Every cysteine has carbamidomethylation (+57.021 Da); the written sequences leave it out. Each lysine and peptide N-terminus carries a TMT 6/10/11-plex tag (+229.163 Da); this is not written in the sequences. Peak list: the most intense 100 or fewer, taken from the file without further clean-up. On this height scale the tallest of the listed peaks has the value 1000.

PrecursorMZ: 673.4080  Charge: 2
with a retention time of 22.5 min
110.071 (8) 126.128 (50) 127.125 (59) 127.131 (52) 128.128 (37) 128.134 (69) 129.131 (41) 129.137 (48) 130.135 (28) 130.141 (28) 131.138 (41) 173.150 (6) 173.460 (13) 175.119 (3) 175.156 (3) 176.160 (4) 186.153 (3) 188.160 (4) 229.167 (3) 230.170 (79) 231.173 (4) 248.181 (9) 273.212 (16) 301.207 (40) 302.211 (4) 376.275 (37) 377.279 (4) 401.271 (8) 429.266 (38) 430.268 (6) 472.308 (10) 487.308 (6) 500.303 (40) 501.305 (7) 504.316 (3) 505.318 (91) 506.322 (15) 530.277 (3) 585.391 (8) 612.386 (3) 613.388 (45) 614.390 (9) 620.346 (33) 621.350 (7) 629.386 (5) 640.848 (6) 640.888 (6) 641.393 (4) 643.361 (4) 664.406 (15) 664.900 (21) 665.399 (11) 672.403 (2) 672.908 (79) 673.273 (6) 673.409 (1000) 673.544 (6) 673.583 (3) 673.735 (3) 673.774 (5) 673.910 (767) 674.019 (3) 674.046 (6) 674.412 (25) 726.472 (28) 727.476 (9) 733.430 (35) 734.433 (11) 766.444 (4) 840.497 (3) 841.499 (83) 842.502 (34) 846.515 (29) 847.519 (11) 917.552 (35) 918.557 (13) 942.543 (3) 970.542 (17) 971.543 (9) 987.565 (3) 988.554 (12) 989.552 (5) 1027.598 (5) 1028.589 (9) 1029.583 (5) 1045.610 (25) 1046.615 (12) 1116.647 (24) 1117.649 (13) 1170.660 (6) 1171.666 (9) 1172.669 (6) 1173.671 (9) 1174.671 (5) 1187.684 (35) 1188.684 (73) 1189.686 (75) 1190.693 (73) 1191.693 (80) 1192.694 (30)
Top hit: AQALLDEK (very high, 99%)
Mods: only the fixed ones
Chemical formula: C54[13C]8H106N12[15N]2O18
Precursor error: -0.3 ppm
Matched intensity: 62%
Bond coverage: 7 of 7
Source protein: Dynein axonemal heavy chain 8 (DNAH8, Q96JB1)
Location: 3311-3318
Taxon: Homo sapiens
Observed mass: 1344.801 Da
Fragment ions: 126.128 tag reporter, 127.125 tag reporter, 127.131 tag reporter, 128.128 tag reporter, 128.134 tag reporter, 129.131 tag reporter, 129.137 tag reporter, 130.135 tag reporter, 130.141 tag reporter, 131.138 tag reporter, 230.170 whole tag, 231.173 whole tag M+1, 273.212 a1, 301.207 b1, 302.211 b1 M+1, 376.275 y1, 377.279 y1 M+1, 401.271 a2, 429.266 b2, 430.268 b2 M+1, 472.308 a3, 487.308 y2-18, 500.303 b3, 501.305 b3 M+1, 505.318 y2, 506.322 y2 M+1, 585.391 a4, 613.388 b4, 614.390 b4 M+1, 620.346 y3, 621.350 y3 M+1, 664.406 precursor-18^2, 664.900 precursor-17^2, 665.399 precursor-17^2 M+1, 673.409 precursor^2, 726.472 b5, 727.476 b5 M+1, 733.430 y4, 734.433 y4 M+1, 841.499 b6, 842.502 b6 M+1, 846.515 y5, 847.519 y5 M+1, 917.552 y6, 918.557 y6 M+1, 942.543 a7, 970.542 b7, 971.543 b7 M+1, 1027.598 y7-18, 1028.589 y7-17, 1029.583 y7-17 M+1, 1045.610 y7, 1046.615 y7 M+1

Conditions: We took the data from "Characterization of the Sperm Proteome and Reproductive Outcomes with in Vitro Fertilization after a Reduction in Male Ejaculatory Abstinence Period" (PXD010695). Material from Homo sapiens was analysed. Sample conditions: material: sperm from semen; clinical group: normal. Digestion: trypsin. Acquired on Orbitrap Fusion with HCD.